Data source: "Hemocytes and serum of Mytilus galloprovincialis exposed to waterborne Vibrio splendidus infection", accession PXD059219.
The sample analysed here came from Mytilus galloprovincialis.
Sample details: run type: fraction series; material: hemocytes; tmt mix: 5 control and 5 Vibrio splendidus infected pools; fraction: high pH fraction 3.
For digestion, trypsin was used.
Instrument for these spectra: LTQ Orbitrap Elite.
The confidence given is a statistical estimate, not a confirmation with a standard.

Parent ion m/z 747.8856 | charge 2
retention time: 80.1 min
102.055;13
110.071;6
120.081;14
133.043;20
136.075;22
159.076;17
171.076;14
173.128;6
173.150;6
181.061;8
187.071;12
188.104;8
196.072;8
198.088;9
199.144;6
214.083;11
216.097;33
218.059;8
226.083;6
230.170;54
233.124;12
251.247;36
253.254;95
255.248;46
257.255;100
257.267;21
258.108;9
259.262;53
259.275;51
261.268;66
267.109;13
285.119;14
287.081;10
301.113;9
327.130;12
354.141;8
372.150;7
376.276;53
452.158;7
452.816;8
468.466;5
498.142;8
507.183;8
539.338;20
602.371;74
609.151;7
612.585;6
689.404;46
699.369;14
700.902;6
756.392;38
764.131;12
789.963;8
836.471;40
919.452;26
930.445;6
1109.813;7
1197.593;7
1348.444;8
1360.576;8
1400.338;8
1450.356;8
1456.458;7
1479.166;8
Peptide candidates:
1. AGENTSVFSPEK(tmt): 99%
Theoretical neutral mass: 1493.7565 Da; Backbone bonds with an ion: 6 of 11; Protein: phosphoenolpyruvate carboxykinase (GTP) (MGAL_10B018446, A0A8B6CG53); Position in protein: 6-17
Matched peaks: 102.055 (immonium E), 120.081 (immonium F), 230.170 (whole tag), 258.108 (b3), 354.141 (b4-H2O), 372.150 (b4), 376.276 (y1), 602.371 (y3), 689.404 (y4), 836.471 (y5)